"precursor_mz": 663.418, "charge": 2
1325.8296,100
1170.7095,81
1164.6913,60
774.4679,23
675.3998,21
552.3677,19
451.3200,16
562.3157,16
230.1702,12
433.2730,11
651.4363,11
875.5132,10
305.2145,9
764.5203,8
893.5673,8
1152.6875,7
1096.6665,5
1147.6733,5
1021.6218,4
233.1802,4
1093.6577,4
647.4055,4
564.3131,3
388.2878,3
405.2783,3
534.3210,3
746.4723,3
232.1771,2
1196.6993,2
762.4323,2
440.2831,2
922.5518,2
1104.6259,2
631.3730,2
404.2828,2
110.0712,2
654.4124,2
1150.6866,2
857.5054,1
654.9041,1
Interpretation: [TMTpro]-AGELSLK[TMTpro] [very strong, 99%]
Calculated monoisotopic mass: 1324.8211 Da; Intensity explained: 47%; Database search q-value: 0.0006; From protein: CTTNBP2 N-terminal like (Cttnbp2nl, A0ABK0LXY2)
Identified fragments: y1 +K[TMTpro] (451.3200), y3 +SL (651.4363), y4 +L (764.5203), y5 +E (893.5673), b2 +[TMTpro]-AG (433.2730), b3 +E (562.3157), b4 +L (675.3998), b5 +S (762.4323), b6 +L (875.5132), b6-H2O (857.5054), a2 (405.2783), a3 (534.3210), a4 (647.4055), prec-H2O++ (654.4124), prec-NH3++ (654.9041), prec (1325.8296), intact tag (305.2145)

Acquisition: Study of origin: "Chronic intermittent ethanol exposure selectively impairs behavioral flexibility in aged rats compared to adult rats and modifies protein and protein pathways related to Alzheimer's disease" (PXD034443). Sample species: Rattus norvegicus. Recorded for this sample: material: hippocampus; time: young adult (8 weeks old at start); tmt mix: ethanol gavage and water gavage rats; fraction: 4. Proteins were digested with trypsin. Instrument used: Q Exactive HF.